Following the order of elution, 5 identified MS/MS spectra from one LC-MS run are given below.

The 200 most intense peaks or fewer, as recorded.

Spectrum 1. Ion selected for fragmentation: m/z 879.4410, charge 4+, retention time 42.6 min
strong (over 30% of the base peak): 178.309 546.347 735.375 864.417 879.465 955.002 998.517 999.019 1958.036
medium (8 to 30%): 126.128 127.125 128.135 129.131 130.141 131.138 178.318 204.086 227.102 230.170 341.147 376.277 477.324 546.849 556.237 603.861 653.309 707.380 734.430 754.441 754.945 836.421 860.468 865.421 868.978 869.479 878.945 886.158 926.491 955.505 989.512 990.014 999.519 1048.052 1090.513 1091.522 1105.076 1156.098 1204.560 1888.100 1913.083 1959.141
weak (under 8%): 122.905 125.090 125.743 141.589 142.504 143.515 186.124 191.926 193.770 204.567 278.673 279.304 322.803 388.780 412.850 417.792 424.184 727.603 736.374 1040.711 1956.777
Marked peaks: 376.28 y1+, 477.32 y2+, 734.43 y4+, 546.35 y5++, 603.86 y6++, 754.44 y9++, 868.98 y11++, 926.49 y12++, 955.00 y13++, 998.52 y14++, 1048.05 y15++, 1105.08 y16++, 735.38 b5+, 864.42 b6+, 1090.51 b8+, 1204.56 b9+, 860.47 y11-NH3++, 989.51 y14-H2O++, 707.38 a5+, 836.42 a6+, 227.10 internal EP, 341.15 internal PEN, 556.24 internal PENTN, 230.17 whole tag, 126.13 reporter, 127.13 reporter, 128.14 reporter, 129.13 reporter, 130.14 reporter, 131.14 reporter, 546.85 y5++ iso1, 736.37 b5+ iso1, 754.95 y9++ iso1, 865.42 b6+ iso1, 869.48 y11++ iso1, 955.51 y13++ iso1, 990.01 y14-H2O++ iso1, 999.02 y14++ iso1, 999.52 y14++ iso2, 1091.52 b8+ iso1
Top hit: (tmt)-TSSTEEPENTNVSGDNDSTLDK(tmt)QETK(tmt) isolated at M+1
Est. probability: 0.99
Bond coverage: 16 of 25

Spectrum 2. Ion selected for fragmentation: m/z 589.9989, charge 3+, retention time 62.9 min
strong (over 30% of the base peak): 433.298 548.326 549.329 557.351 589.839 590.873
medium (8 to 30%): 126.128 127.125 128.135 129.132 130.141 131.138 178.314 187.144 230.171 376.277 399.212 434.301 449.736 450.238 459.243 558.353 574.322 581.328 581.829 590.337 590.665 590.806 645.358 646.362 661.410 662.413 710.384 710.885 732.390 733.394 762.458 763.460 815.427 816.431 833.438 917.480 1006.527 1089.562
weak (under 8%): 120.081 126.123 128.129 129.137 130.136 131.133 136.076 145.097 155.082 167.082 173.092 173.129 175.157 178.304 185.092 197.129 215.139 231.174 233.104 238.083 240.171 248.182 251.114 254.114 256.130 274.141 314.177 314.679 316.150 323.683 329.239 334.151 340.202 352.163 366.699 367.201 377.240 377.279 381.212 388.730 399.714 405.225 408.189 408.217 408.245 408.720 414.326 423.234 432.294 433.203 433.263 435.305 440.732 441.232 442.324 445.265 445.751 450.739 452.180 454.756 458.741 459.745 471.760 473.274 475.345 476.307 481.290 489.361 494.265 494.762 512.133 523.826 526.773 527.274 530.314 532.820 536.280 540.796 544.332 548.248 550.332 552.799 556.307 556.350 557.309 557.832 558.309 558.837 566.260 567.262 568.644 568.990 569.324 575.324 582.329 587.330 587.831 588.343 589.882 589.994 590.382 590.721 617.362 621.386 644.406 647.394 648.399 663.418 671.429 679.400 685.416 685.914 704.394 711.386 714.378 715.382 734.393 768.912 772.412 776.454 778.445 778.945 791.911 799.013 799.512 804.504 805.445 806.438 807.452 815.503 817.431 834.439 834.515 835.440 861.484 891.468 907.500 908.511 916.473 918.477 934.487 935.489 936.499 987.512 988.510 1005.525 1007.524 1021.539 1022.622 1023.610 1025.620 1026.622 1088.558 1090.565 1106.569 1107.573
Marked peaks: 376.28 y1+, 433.30 y2+, 548.33 y3+, 661.41 y4+, 762.46 y5+, 494.27 y12+++, 473.27 b2+, 574.32 b3+, 645.36 b4+, 732.39 b5+, 833.44 b6+, 934.49 b7+, 1005.53 b8+, 1106.57 b9+, 530.31 y3-H2O+, 408.25 y6-H2O++, 556.31 b3-H2O+, 714.38 b5-H2O+, 815.43 b6-H2O+, 916.47 b7-H2O+, 987.51 b8-H2O+, 1088.56 b9-H2O+, 617.36 a4+, 704.39 a5+, 805.45 a6+, 256.13 internal TTA-H2O, 274.14 internal TTA, 230.17 whole tag, 126.12 reporter, 126.13 reporter, 127.13 reporter, 128.13 reporter, 128.14 reporter, 129.13 reporter, 129.14 reporter, 130.14 reporter, 130.14 reporter, 131.13 reporter, 131.14 reporter, 231.17 whole tag iso1, 377.28 y1+ iso1, 434.30 y2+ iso1, 435.31 y2+ iso2, 549.33 y3+ iso1, 550.33 y3+ iso2, 557.31 b3-H2O+ iso1, 575.32 b3+ iso1, 646.36 b4+ iso1, 662.41 y4+ iso1, 663.42 y4+ iso2, 715.38 b5-H2O+ iso1, 733.39 b5+ iso1, 734.39 b5+ iso2, 763.46 y5+ iso1, 816.43 b6-H2O+ iso1, 817.43 b6-H2O+ iso2, 834.44 b6+ iso1, 835.44 b6+ iso2, 917.48 b7-H2O+ iso1, 918.48 b7-H2O+ iso2, 935.49 b7+ iso1, 936.50 b7+ iso2, 988.51 b8-H2O+ iso1, 1006.53 b8+ iso1, 1007.52 b8+ iso2, 1089.56 b9-H2O+ iso1, 1090.57 b9-H2O+ iso2, 1107.57 b9+ iso1
Top hit: (tmt)-GWTASTTATIDGK(tmt) isolated at M+1
Est. probability: 0.99
Bond coverage: 12 of 12

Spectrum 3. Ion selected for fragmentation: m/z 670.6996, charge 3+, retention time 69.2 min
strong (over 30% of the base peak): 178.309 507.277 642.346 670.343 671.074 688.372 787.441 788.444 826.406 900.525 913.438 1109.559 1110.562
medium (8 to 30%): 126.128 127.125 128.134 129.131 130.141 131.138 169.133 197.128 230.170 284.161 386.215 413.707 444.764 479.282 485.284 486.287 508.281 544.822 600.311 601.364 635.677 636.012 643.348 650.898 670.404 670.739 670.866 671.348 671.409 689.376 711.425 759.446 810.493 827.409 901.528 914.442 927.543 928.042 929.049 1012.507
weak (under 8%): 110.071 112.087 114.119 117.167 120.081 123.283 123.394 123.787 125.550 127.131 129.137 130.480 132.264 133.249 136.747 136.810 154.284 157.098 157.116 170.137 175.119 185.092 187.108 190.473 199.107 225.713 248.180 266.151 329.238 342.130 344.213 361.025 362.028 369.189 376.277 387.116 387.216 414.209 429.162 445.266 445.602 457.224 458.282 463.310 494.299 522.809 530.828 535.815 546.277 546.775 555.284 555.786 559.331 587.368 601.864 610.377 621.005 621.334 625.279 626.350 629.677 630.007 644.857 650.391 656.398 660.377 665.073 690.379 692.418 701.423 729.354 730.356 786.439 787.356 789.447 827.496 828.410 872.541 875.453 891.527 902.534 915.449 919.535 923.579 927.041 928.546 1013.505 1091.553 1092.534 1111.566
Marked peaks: 175.12 y1+, 386.22 y3+, 485.28 y4+, 600.31 y5+, 729.35 y6+, 826.41 y7+, 413.71 y7++, 913.44 y8+, 457.22 y8++, 1012.51 y9+, 1109.56 y10+, 555.28 y10++, 329.24 b1+, 458.28 b2+, 559.33 b3+, 688.37 b4+, 787.44 b5+, 900.53 b6+, 369.19 y3-NH3+, 1091.55 y10-H2O+, 1092.53 y10-NH3+, 546.28 y10-H2O++, 660.38 a4+, 759.45 a5+, 157.10 internal SP-CO, 169.13 internal PV-CO, 185.09 internal SP, 187.11 internal VS, 197.13 internal PV, 266.15 internal PVS-H2O, 284.16 internal PVS, 342.13 internal PED, 429.16 internal SPED, 625.28 internal PVSPED, 112.09 R-NH3 immonium, 230.17 whole tag, 126.13 reporter, 127.13 reporter, 127.13 reporter, 128.13 reporter, 129.13 reporter, 129.14 reporter, 130.14 reporter, 131.14 reporter, 170.14 internal PV-CO iso1, 387.22 y3+ iso1, 414.21 y7++ iso1, 486.29 y4+ iso1, 546.78 y10-H2O++ iso1, 555.79 y10++ iso1, 689.38 b4+ iso1, 690.38 b4+ iso2, 730.36 y6+ iso1, 788.44 b5+ iso1, 789.45 b5+ iso2, 827.41 y7+ iso1, 828.41 y7+ iso2, 901.53 b6+ iso1, 902.53 b6+ iso2, 914.44 y8+ iso1, 915.45 y8+ iso2, 1013.51 y9+ iso1, 1110.56 y10+ iso1, 1111.57 y10+ iso2
Top hit: (tmt)-VETEVIPVSPEDVPNR isolated at M+1
Est. probability: 0.99
Bond coverage: 14 of 15

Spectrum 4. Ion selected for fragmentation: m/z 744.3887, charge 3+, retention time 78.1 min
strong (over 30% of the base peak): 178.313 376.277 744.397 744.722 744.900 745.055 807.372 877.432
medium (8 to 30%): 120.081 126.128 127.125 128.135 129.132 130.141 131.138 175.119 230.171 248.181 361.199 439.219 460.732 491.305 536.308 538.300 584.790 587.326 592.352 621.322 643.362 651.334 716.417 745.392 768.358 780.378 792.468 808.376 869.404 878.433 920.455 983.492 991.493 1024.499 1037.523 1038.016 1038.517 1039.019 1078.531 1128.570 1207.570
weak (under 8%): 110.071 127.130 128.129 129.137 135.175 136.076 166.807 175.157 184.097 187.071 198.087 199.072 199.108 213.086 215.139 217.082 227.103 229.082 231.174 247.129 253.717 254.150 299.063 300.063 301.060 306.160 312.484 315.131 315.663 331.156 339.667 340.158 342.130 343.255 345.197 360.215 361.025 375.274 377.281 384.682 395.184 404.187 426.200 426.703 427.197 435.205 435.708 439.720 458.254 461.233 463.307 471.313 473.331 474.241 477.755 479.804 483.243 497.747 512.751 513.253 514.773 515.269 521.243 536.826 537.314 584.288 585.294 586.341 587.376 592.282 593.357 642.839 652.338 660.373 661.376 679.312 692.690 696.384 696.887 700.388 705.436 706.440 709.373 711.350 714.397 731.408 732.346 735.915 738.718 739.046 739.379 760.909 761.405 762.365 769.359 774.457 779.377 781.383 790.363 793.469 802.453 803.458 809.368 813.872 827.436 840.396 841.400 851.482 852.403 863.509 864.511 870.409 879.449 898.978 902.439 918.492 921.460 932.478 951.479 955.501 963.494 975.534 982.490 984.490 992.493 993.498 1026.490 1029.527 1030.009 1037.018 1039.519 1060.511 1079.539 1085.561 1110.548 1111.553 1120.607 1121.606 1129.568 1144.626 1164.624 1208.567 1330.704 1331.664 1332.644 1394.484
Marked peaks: 376.28 y1+, 491.31 y2+, 592.35 y3+, 705.44 y4+, 792.47 y5+, 863.51 y6+, 1120.61 y9+, 458.25 b3+, 621.32 b4+, 768.36 b5+, 869.40 b6+, 982.49 b7+, 1110.55 b8+, 774.46 y5-H2O+, 918.49 b7-CH4SO+, 136.08 Y immonium, 230.17 whole tag, 126.13 reporter, 127.13 reporter, 127.13 reporter, 128.13 reporter, 128.14 reporter, 129.13 reporter, 129.14 reporter, 130.14 reporter, 131.14 reporter, 231.17 whole tag iso1, 377.28 y1+ iso1, 593.36 y3+ iso1, 706.44 y4+ iso1, 769.36 b5+ iso1, 793.47 y5+ iso1, 864.51 y6+ iso1, 870.41 b6+ iso1, 983.49 b7+ iso1, 984.49 b7+ iso2, 1111.55 b8+ iso1, 1121.61 y9+ iso1
Top hit: (tmt)-GGNYM(ox)TLQGEAASLTDK(tmt) isolated at M+1
Est. probability: 0.99
Bond coverage: 12 of 16

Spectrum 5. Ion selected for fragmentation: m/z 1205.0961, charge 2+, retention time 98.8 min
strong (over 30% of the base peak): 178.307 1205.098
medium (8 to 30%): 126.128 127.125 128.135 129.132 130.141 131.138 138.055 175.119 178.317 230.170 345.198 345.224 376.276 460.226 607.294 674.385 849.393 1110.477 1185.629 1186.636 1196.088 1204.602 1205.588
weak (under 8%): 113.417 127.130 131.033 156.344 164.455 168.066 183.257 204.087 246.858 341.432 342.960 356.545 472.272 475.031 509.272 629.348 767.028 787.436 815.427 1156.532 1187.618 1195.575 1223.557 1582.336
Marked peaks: 175.12 y1+, 345.22 y3+, 674.39 y6+, 1185.63 y10+, 345.20 b1+, 460.23 b2+, 607.29 b3+, 849.39 b6+, 1110.48 b8+, 1223.56 b9+, 230.17 whole tag, 126.13 reporter, 127.13 reporter, 127.13 reporter, 128.14 reporter, 129.13 reporter, 130.14 reporter, 131.14 reporter, 1186.64 y10+ iso1
Top hit: (tmt)-DDFGGQTC(cam)LPVWELSEGIR isolated at M+1
Est. probability: 0.99
Bond coverage: 9 of 18

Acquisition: Origin (species): Arabidopsis thaliana. The study asks how the phytochromobilin synthase gene HY2 takes part in the salt stress response of Arabidopsis. Seedlings of wild type (Col-4) and the hy2 mutant were treated with 200 mM NaCl or water (mock) for 5 h. Proteins were compared by TMT6-labelled quantitative proteomics with peptide pre-fractionation. The sample: strain: Col-4; material: seedlings; genotype: wild type; medium: half-strength Murashige and Skoog, 1% sucrose, agar; fraction: 5. Digestion protease: trypsin. Precursors were fragmented using HCD; instrument: Orbitrap Fusion Lumos.